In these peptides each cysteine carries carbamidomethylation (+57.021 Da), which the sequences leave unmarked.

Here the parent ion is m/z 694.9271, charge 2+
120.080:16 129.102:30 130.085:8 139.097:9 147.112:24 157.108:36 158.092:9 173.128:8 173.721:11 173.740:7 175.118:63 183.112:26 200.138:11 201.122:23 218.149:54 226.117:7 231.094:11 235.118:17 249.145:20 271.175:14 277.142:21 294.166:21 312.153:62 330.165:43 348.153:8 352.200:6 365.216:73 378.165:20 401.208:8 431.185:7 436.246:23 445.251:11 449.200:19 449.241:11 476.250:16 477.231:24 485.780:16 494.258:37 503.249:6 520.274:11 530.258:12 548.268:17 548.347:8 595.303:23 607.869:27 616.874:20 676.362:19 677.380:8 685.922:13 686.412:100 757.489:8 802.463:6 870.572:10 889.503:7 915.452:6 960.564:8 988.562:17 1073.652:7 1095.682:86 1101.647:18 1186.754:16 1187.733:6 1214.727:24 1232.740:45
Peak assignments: 175.118 [y1] | 757.489 [y7] | 870.572 [y8] | 1095.682 [y10] | 548.347 [y10^2] | 1232.740 [y11] | 616.874 [y11^2] | 294.166 [b2] | 352.200 [b6^2] | 802.463 [b7] | 889.503 [b8] | 445.251 [b8^2] | 988.562 [b9] | 1101.647 [b10] | 1214.727 [b11] | 607.869 [b11^2] | 157.108 [y1-H2O] | 158.092 [y1-NH3] | 271.175 [y2-NH3] | 277.142 [b2-NH3] | 436.246 [b8-H2O^2] | 485.780 [b9-H2O^2] | 960.564 [a9] | 1073.652 [a10] | 685.922 [precursor-H2O^2] | 686.412 [precursor-NH3^2] | 226.117 [internal-PQ] | 235.118 [internal-HP]
Peptide: RHPQLAVSVILR (99%)
Modifications: none
Theoretical neutral mass: 1387.8412 Da
Backbone bonds with an ion: 10 of 11
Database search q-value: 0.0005
Species: Homo sapiens
Neutral mass: 1387.840 Da

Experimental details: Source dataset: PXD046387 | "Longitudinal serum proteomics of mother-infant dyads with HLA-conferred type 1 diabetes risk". The biological source of the sample is Homo sapiens. Protein cleavage by trypsin. Instrument: Q Exactive HF (fragmentation by HCD).